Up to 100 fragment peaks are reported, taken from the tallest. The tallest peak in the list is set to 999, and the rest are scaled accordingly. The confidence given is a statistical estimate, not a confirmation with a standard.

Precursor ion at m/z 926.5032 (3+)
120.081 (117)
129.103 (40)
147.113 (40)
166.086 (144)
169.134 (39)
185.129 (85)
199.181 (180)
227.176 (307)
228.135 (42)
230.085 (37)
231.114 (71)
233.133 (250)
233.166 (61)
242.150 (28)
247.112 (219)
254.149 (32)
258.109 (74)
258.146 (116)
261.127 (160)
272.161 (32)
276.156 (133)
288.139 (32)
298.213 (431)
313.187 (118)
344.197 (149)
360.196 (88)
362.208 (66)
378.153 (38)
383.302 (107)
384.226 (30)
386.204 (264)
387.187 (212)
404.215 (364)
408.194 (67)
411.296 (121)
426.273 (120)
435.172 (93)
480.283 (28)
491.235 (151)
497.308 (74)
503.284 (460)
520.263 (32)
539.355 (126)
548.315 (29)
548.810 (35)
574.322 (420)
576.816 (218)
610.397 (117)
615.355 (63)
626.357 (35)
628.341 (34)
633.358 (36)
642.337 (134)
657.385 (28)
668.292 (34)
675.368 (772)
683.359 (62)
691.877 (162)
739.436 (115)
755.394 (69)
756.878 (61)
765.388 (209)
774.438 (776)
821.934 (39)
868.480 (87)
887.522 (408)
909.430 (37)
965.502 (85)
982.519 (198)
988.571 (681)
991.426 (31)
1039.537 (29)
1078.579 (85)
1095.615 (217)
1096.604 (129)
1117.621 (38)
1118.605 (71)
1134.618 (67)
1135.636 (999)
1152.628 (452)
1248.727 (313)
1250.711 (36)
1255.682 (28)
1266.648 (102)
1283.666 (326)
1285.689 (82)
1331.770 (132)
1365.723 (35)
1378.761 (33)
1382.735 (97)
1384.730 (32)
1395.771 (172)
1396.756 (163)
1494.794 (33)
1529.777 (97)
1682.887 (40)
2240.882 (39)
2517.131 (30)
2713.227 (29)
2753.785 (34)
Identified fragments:
| m/z | ion |
|---|---|
| 1135.64 | y10 |
| 774.44 | y7 |
| 675.37 | y6 |
| 988.57 | y9 |
| 503.28 | y4 |
| 1152.63 | b11 |
| 298.21 | b3 |
| 574.32 | y5 |
| 887.52 | y8 |
| 404.22 | y3 |
| 1283.67 | b12 |
| 1248.73 | y11 |
| 227.18 | b2 |
| 386.20 | y3-H2O |
| 233.13 | internal-M(+15.99)I-CO |
| 247.11 | internal-VM(+15.99) |
| 1095.62 | b10 |
| 387.19 | y3-NH3 |
| 982.52 | b9 |
| 199.18 | a2 |
| 1395.77 | y12 |
| 261.13 | internal-M(+15.99)I |
| 491.24 | internal-MVM(+15.99)I |
| 344.20 | internal-IFT-H2O |
| 276.16 | y2 |
| 539.36 | b5 |
| 411.30 | b4 |
| 426.27 | internal-LALQ |
| 313.19 | internal-ALQ |
| 610.40 | b6 |
| 120.08 | immonium F |
| 258.15 | y2-H2O |
| 739.44 | b7 |
| 383.30 | a4 |
| 1266.65 | b12-NH3 |
| 1529.78 | b14 |
| 1382.74 | b13 |
| 435.17 | internal-GMVM(+15.99) |
| 360.20 | internal-VM(+15.99)I |
| 868.48 | b8 |
| 185.13 | internal-LA |
| 1078.58 | b10-NH3 |
| 965.50 | b9-NH3 |
| 258.11 | internal-QE |
| 1118.61 | y10-NH3 |
| 408.19 | internal-M(+15.99)IF |
| 1134.62 | b11-H2O |
| 362.21 | internal-IFT |
| 228.14 | internal-NL |
| 1682.89 | y15 |
| 129.10 | y1-H2O |
| 147.11 | y1 |
| 378.15 | internal-MVM(+15.99) |
| 1117.62 | y10-H2O |
| 1365.72 | b13-NH3 |
| 288.14 | internal-GMV |
| 254.15 | internal-VTA-H2O |
| 272.16 | internal-VTA |
| 384.23 | internal-ALQA |
| 1255.68 | a12 |
| 242.15 | internal-LQ |
Interpretation: LLALQAEENLGMVM(+15.99)IFTLVTAVQEK (confidence 0.99)
Modified residues: oxidation on M14; Molecular formula: C124H209N29O38S2; Calculated mass: 2776.4755 Da; Cleavages seen: 23 of 24; Source protein: RWD domain-containing protein 1 (RWDD1, Q9H446); Taxon: Homo sapiens; Measured neutral mass: 2776.488 Da; Residues whose order the peaks leave open: none

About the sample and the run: The sample originates from Homo sapiens. Proteins were proteolysed with trypsin. These are HCD spectra.